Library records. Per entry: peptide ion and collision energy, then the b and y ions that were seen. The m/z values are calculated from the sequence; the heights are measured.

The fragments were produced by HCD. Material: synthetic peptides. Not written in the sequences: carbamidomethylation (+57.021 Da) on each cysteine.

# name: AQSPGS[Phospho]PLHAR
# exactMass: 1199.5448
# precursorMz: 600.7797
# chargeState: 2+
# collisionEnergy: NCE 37
	m/z 175.119 | height 37.01 | assignment y1
	m/z 200.103 | height 91.02 | assignment b2
	m/z 246.156 | height 21.00 | assignment y2
	m/z 287.135 | height 31.01 | assignment b3
	m/z 297.180 | height 9.00 | assignment y5^2
	m/z 383.215 | height 31.01 | assignment y3
	m/z 457.716 | height 17.00 | assignment y8^2
	m/z 496.299 | height 13.00 | assignment y4
	m/z 593.352 | height 100.00 | assignment y5
	m/z 914.424 | height 16.00 | assignment y8

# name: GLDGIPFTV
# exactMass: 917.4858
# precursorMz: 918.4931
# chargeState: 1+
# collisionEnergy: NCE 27
	m/z 171.113 | height 1.00 | assignment b2
	m/z 219.134 | height 4.00 | assignment y2
	m/z 286.140 | height 2.00 | assignment b3
	m/z 343.161 | height 11.00 | assignment b4
	m/z 366.202 | height 2.00 | assignment y3
	m/z 456.245 | height 10.00 | assignment b5
	m/z 463.255 | height 100.00 | assignment y4
	m/z 553.298 | height 1.00 | assignment b6
	m/z 700.366 | height 2.00 | assignment b7
	m/z 801.414 | height 2.00 | assignment b8

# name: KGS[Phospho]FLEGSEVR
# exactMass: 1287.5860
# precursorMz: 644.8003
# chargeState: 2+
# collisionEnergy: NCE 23
	m/z 175.119 | height 27.00 | assignment y1
	m/z 186.124 | height 37.01 | assignment b2
	m/z 274.187 | height 100.00 | assignment y2
	m/z 353.122 | height 31.01 | assignment b3
	m/z 547.283 | height 68.02 | assignment y5
	m/z 613.275 | height 27.00 | assignment b5
	m/z 676.326 | height 49.00 | assignment y6
	m/z 742.317 | height 35.01 | assignment b6
	m/z 789.410 | height 30.00 | assignment y7
	m/z 936.479 | height 64.99 | assignment y8
	m/z 1015.413 | height 66.02 | assignment b9
	m/z 1103.477 | height 21.00 | assignment y9
	m/z 1114.482 | height 17.00 | assignment b10
	m/z 1160.498 | height 27.00 | assignment y10

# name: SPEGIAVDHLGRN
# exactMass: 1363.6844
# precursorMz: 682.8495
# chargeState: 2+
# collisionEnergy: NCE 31
	m/z 133.061 | height 7.00 | assignment y1
	m/z 185.092 | height 28.00 | assignment b2
	m/z 289.162 | height 4.00 | assignment y2
	m/z 314.135 | height 18.99 | assignment b3
	m/z 346.183 | height 25.00 | assignment y3
	m/z 371.156 | height 38.99 | assignment b4
	m/z 441.233 | height 8.00 | assignment y8^2
	m/z 459.267 | height 14.00 | assignment y4
	m/z 484.240 | height 33.01 | assignment b5
	m/z 497.775 | height 6.00 | assignment y9^2
	m/z 526.286 | height 25.00 | assignment y10^2
	m/z 555.277 | height 18.01 | assignment b6
	m/z 590.807 | height 21.00 | assignment y11^2
	m/z 596.326 | height 41.99 | assignment y5
	m/z 616.823 | height 18.01 | assignment b12^2
	m/z 639.333 | height 42.99 | assignment y12^2
	m/z 654.346 | height 10.00 | assignment b7
	m/z 711.353 | height 45.00 | assignment y6
	m/z 769.373 | height 8.00 | assignment b8
	m/z 810.422 | height 46.00 | assignment y7
	m/z 881.459 | height 100.00 | assignment y8
	m/z 906.432 | height 7.00 | assignment b9
	m/z 994.543 | height 12.00 | assignment y9
	m/z 1019.516 | height 9.00 | assignment b10
	m/z 1051.564 | height 36.01 | assignment y10
	m/z 1180.607 | height 16.00 | assignment y11

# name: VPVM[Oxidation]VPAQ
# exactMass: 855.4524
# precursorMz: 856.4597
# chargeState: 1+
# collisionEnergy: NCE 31
	m/z 197.128 | height 10.00 | assignment b2
	m/z 296.197 | height 7.00 | assignment b3
	m/z 315.166 | height 36.01 | assignment y3
	m/z 414.235 | height 7.00 | assignment y4
	m/z 443.232 | height 100.00 | assignment b4
	m/z 542.301 | height 54.00 | assignment b5
	m/z 561.270 | height 2.00 | assignment y5
	m/z 639.353 | height 2.00 | assignment b6
	m/z 710.391 | height 5.00 | assignment b7
	m/z 757.391 | height 3.00 | assignment y7

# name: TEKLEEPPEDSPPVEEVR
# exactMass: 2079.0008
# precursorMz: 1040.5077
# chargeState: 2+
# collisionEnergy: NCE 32
	m/z 175.119 | height 4.00 | assignment y1
	m/z 231.098 | height 6.00 | assignment b2
	m/z 274.187 | height 7.00 | assignment y2
	m/z 359.193 | height 9.00 | assignment b3
	m/z 403.230 | height 3.00 | assignment y3
	m/z 472.277 | height 23.00 | assignment b4
	m/z 532.273 | height 3.00 | assignment y4
	m/z 601.319 | height 15.00 | assignment b5
	m/z 627.304 | height 2.00 | assignment y11^2
	m/z 675.830 | height 32.01 | assignment y12^2
	m/z 728.394 | height 3.00 | assignment y6
	m/z 730.362 | height 31.01 | assignment b6
	m/z 825.446 | height 17.00 | assignment y7
	m/z 827.415 | height 4.00 | assignment b7
	m/z 912.479 | height 39.99 | assignment y8
	m/z 925.463 | height 5.00 | assignment y16^2
	m/z 1027.505 | height 7.00 | assignment y9
	m/z 1156.548 | height 2.00 | assignment y10
	m/z 1168.537 | height 2.00 | assignment b10
	m/z 1253.601 | height 18.01 | assignment y11
	m/z 1255.569 | height 3.00 | assignment b11
	m/z 1350.654 | height 100.00 | assignment y12
	m/z 1479.696 | height 12.00 | assignment y13
	m/z 1608.739 | height 10.00 | assignment y14
	m/z 1721.823 | height 6.00 | assignment y15

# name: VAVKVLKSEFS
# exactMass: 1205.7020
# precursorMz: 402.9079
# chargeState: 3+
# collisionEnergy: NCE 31
	m/z 106.050 | height 100.00 | assignment y1
	m/z 171.113 | height 79.98 | assignment b2
	m/z 253.118 | height 31.01 | assignment y2
	m/z 270.181 | height 8.00 | assignment b3
	m/z 398.276 | height 46.00 | assignment b4
	m/z 469.271 | height 34.01 | assignment y8^2
	m/z 477.803 | height 7.00 | assignment b9^2
	m/z 497.345 | height 18.99 | assignment b5
	m/z 518.805 | height 6.00 | assignment y9^2
	m/z 554.324 | height 16.00 | assignment y10^2
	m/z 597.288 | height 31.01 | assignment y5
	m/z 610.429 | height 13.00 | assignment b6
	m/z 710.372 | height 38.99 | assignment y6
	m/z 809.440 | height 31.01 | assignment y7
	m/z 937.535 | height 23.00 | assignment y8

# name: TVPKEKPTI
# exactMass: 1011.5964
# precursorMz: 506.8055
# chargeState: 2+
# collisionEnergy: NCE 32
	m/z 132.102 | height 1.00 | assignment y1
	m/z 201.123 | height 13.00 | assignment b2
	m/z 233.150 | height 1.00 | assignment y2
	m/z 330.202 | height 9.00 | assignment y3
	m/z 358.221 | height 3.00 | assignment y6^2
	m/z 406.747 | height 100.00 | assignment y7^2
	m/z 456.282 | height 1.00 | assignment y8^2
	m/z 458.297 | height 4.00 | assignment y4
	m/z 587.340 | height 10.00 | assignment y5
	m/z 715.435 | height 9.00 | assignment y6
	m/z 812.488 | height 38.99 | assignment y7

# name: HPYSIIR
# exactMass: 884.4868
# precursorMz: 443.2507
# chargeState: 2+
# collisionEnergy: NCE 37
	m/z 175.119 | height 56.01 | assignment y1
	m/z 235.119 | height 46.00 | assignment b2
	m/z 288.203 | height 7.00 | assignment y2
	m/z 374.721 | height 3.00 | assignment y6^2
	m/z 401.287 | height 6.00 | assignment y3
	m/z 488.319 | height 58.98 | assignment y4
	m/z 651.382 | height 60.01 | assignment y5
	m/z 748.435 | height 100.00 | assignment y6

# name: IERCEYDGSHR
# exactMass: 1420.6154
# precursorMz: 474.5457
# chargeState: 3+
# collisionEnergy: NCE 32
	m/z 156.593 | height 3.00 | assignment y2^2
	m/z 175.119 | height 32.01 | assignment y1
	m/z 200.109 | height 7.00 | assignment y3^2
	m/z 228.619 | height 18.99 | assignment y4^2
	m/z 243.134 | height 5.00 | assignment b2
	m/z 286.133 | height 10.00 | assignment y5^2
	m/z 312.178 | height 15.00 | assignment y2
	m/z 344.658 | height 9.00 | assignment b5^2
	m/z 367.664 | height 7.00 | assignment y6^2
	m/z 399.210 | height 13.00 | assignment y3
	m/z 456.231 | height 91.02 | assignment y4
	m/z 483.703 | height 2.00 | assignment b7^2
	m/z 559.266 | height 6.00 | assignment b4
	m/z 571.258 | height 75.98 | assignment y5
	m/z 590.252 | height 39.99 | assignment y9^2
	m/z 654.773 | height 100.00 | assignment y10^2
	m/z 688.308 | height 52.98 | assignment b5
	m/z 734.322 | height 17.00 | assignment y6
	m/z 851.372 | height 8.00 | assignment b6
	m/z 966.399 | height 11.00 | assignment b7
	m/z 1023.395 | height 5.00 | assignment y8